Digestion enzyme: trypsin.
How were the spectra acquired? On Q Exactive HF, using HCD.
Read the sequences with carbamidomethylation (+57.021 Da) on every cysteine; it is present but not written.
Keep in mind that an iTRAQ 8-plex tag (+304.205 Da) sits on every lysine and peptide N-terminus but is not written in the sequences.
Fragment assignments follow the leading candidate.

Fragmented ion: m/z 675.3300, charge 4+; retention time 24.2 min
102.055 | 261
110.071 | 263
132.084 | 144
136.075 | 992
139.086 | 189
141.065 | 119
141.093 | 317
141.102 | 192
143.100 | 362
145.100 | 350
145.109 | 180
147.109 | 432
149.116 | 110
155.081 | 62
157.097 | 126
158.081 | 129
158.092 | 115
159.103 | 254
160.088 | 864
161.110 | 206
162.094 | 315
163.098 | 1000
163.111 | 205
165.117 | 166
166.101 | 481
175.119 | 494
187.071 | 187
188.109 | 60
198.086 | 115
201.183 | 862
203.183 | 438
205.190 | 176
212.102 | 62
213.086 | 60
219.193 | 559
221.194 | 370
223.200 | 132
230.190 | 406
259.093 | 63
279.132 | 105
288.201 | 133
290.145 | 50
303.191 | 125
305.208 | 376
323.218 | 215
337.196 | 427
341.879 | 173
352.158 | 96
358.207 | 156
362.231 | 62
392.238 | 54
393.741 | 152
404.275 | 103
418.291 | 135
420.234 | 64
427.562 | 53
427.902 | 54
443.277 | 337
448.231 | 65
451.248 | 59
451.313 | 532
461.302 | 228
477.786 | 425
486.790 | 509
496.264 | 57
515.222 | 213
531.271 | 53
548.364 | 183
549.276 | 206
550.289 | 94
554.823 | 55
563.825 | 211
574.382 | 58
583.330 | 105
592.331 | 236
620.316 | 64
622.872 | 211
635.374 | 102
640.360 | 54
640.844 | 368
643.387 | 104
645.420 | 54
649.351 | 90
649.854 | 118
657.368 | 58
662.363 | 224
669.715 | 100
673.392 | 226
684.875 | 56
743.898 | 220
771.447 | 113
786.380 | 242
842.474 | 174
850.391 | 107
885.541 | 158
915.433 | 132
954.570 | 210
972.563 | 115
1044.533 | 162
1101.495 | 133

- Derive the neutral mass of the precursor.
  Evaluating 4 × (m/z − 1.00728) gives 2697.291 Da.

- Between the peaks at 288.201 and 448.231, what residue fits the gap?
  Taking the difference yields 160.030, in agreement with cysteine (C) with carbamidomethylation, residue mass 160.031.

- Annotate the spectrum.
  Imm-E (102.055) | Imm-Y (136.075) | y1-NH3 (158.092) | y1 (175.119) | internal PGG (212.102) | y2 (288.201) | b3²⁺ (337.196) | b4²⁺ (393.741) | b5²⁺ (443.277) | y3 (448.231) | b6-H2O²⁺ (477.786) | b6²⁺ (486.790) | y4-H2O (531.271) | y4 (549.276) | b8-H2O²⁺ (554.823) | b8²⁺ (563.825) | b9-H2O²⁺ (583.330) | b9²⁺ (592.331) | y5 (620.316) | b10-H2O²⁺ (640.360) | b10-NH3²⁺ (640.844) | b10²⁺ (649.351) | b10²⁺+i (649.854) | b3 (673.392) | b11²⁺ (684.875) | b5 (885.541) | b15-NH3²⁺ (915.433) | b6-H2O (954.570) | b6 (972.563)

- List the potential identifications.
  RPDIVSPGGNAYGEEMTATCLR
Reliability: 0.99

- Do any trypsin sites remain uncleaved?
  None.